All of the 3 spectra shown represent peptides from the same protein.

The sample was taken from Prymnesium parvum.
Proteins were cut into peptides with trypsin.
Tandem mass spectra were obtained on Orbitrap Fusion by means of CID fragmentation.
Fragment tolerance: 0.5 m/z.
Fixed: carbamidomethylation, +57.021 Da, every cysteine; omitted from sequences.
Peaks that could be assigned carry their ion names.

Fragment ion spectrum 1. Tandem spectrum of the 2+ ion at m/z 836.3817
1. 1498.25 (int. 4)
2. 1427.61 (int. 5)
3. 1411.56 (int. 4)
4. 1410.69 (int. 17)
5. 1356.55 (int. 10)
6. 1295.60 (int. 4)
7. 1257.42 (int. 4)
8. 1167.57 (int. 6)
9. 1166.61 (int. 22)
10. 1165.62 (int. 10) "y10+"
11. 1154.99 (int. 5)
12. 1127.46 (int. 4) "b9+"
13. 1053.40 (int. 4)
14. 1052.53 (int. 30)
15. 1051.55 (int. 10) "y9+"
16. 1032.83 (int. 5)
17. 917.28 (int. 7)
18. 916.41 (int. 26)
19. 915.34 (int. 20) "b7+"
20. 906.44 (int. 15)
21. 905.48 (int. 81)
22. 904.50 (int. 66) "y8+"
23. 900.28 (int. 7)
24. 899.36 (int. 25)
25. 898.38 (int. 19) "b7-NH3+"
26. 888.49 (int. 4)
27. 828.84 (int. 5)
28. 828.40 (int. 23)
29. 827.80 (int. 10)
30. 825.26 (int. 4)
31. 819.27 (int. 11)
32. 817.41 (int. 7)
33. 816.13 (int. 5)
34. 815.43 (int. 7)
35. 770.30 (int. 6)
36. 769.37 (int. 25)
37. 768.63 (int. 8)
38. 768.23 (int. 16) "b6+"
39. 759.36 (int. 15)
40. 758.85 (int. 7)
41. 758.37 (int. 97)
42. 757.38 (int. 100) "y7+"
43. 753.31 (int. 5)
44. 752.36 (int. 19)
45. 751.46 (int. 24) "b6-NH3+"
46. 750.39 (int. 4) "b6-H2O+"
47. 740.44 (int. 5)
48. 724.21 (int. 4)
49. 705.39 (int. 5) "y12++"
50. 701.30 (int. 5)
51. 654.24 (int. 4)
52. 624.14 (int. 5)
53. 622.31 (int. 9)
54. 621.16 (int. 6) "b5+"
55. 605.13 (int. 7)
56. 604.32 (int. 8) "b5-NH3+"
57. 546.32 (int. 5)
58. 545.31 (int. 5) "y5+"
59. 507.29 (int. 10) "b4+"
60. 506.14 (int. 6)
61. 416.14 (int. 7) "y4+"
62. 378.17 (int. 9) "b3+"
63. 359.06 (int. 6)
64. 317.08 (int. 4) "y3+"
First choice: YVDENFFPDEVAAR
Estimated confidence: 0.99
Alternatives: none close

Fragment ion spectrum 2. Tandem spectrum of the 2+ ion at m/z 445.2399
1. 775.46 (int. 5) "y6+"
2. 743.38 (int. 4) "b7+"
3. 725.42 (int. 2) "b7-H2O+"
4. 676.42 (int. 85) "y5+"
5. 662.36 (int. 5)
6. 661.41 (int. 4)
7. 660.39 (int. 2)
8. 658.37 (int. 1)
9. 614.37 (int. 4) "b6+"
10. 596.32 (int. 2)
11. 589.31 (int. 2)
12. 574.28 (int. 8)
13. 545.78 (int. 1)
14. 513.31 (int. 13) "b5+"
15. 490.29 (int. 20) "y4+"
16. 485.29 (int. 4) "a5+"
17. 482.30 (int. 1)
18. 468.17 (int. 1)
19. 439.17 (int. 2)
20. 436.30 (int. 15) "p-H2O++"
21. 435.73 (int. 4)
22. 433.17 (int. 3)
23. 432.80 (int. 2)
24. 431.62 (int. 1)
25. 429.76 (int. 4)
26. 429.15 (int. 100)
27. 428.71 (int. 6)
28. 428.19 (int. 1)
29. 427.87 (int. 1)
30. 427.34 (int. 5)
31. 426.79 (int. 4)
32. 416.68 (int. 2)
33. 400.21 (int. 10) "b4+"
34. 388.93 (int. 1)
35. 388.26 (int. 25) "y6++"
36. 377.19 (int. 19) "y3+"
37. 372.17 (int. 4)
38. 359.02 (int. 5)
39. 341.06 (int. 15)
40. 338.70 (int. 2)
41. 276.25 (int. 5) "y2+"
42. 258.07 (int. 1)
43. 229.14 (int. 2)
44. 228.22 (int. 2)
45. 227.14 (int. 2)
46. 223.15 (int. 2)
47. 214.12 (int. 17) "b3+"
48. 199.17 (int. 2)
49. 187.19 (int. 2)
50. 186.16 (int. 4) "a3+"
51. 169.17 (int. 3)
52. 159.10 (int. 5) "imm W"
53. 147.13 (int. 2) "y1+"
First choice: GGVWLTEK
Estimated confidence: 0.99
Alternatives: none close

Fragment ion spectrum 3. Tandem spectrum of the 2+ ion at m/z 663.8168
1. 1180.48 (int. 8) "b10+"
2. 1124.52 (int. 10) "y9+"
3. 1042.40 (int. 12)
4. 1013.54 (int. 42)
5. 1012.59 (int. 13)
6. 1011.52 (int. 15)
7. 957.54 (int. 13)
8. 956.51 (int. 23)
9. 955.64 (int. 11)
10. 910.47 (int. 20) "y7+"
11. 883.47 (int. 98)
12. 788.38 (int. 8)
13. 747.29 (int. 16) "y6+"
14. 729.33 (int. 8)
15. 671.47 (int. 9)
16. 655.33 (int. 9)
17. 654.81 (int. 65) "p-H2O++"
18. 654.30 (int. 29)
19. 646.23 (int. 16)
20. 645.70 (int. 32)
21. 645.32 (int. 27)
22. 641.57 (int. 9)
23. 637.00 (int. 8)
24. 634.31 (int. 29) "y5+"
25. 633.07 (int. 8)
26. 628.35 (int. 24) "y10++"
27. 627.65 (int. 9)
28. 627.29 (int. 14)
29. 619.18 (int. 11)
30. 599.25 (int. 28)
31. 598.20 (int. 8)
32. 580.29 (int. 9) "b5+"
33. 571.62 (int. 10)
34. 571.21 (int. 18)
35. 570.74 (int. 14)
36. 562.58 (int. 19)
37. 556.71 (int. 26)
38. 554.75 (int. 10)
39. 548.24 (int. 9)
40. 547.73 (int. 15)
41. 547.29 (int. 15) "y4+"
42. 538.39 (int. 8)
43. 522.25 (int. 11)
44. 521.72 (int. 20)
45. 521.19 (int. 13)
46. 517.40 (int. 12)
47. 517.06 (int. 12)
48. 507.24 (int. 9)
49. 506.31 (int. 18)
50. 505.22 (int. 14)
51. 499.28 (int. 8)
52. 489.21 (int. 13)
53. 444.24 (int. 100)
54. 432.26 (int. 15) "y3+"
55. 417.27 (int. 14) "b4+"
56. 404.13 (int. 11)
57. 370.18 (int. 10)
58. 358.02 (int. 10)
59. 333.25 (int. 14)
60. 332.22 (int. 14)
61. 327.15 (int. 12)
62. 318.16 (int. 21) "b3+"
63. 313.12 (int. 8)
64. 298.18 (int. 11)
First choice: AMDVYLSDREK
Estimated confidence: 0.99
Alternatives: none close

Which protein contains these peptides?
Uncharacterized protein (AB1Y20_004969, A0AB34J568).

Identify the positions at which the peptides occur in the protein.
YVDENFFPDEVAAR (52-65), AMDVYLSDREK (219-229), GGVWLTEK (539-546).

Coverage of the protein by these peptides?
33 out of 665 residues (5%).